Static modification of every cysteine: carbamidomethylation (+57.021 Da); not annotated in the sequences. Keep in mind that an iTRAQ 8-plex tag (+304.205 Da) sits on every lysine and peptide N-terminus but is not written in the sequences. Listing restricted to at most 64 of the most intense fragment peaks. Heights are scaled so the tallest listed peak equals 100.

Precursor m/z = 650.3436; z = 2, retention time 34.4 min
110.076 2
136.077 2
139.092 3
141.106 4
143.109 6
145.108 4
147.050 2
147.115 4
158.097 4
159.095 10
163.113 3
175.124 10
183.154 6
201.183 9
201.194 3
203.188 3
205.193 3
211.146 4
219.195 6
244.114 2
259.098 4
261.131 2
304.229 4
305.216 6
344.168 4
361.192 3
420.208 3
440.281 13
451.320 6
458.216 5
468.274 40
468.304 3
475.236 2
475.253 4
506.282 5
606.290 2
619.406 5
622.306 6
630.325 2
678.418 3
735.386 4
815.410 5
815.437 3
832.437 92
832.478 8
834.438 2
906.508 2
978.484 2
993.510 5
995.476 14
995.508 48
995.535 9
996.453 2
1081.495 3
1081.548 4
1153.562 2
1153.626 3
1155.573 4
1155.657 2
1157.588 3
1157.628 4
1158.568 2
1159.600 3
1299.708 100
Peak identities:
y2 +WR: 361.19
y4 +GG: 475.24
y5 +F: 622.31
y6 +L: 735.39
y7 +P: 832.44
b1 +Y: 468.27
b3 +PL: 678.42
y2-NH3: 344.17
y4-NH3: 458.22
y7-NH3: 815.41
a1: 440.28
p: 1299.71
imm. Y: 136.08
Sequences that fit:
  YPLFGGWR, 0.98
Mods: only the fixed ones
Molecular formula: C57[13C]7H90N15[15N]O13
Calculated mass: 1298.7078 Da
Error: -27.1 ppm
Intensity explained: 52%
Backbone bonds with an ion: 5 of 7
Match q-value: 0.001
Residues whose order the peaks leave open: W7-R8

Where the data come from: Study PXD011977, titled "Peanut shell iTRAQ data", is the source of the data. In terms of species, the sample is from Arachis hypogaea. Proteins were subjected to digestion with trypsin. Instrument: TripleTOF 5600.